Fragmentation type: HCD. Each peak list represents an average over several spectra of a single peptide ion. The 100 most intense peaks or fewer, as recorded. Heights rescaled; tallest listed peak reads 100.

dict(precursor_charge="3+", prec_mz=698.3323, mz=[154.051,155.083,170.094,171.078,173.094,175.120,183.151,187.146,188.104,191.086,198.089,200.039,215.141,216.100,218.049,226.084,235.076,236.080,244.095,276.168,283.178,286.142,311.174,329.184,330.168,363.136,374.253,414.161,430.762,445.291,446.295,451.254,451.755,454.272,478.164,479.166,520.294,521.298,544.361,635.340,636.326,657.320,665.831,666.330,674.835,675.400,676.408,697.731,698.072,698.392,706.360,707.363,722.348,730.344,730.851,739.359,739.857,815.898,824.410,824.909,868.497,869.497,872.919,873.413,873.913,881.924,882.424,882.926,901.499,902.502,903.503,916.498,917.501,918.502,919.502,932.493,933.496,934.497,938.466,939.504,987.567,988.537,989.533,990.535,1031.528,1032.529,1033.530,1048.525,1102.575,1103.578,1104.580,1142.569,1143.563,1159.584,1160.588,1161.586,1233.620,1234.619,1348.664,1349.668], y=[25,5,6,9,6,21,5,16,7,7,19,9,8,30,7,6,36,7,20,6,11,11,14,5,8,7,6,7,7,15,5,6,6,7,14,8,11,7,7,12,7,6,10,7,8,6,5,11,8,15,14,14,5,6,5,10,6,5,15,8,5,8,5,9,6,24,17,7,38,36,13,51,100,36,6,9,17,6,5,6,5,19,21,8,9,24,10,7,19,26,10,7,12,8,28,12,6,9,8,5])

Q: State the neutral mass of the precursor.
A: 2091.975 Da, calculated as (m/z − 1.00728) × 3.

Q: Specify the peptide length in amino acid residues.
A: 19 residues long.

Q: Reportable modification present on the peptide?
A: Yes, the peptide has methylthio (MMTS) blocking on D4.

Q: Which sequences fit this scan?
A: ATID[Methylthio]GLENMNSPEMVAAKR
Estimated probability: 0.99
Other possibilities: -

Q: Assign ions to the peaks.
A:
m/z 175.120: y1
m/z 374.253: y3
m/z 445.291: y4
m/z 544.361: y5
m/z 675.400: y6
m/z 901.499: y8
m/z 451.254: y8 2+
m/z 988.537: y9
m/z 1102.575: y10
m/z 1233.620: y11
m/z 173.094: b2
m/z 730.344: y13-NH3 2+
m/z 155.083: b2-H2O
m/z 446.295: y4 M+1
m/z 451.755: y8 2+ M+1
m/z 730.851: y13-NH3 2+ M+1
m/z 902.502: y8 M+1
m/z 903.503: y8 M+2
m/z 989.533: y9 M+1
m/z 990.535: y9 M+2
m/z 1103.578: y10 M+1
m/z 1104.580: y10 M+2

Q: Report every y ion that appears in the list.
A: y1, y3, y4, y5, y6, y8, y9, y10 and y11.

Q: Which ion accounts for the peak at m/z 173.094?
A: m/z 173.094 is identified as b2, representing the first 2 residues (AT), charge 1+.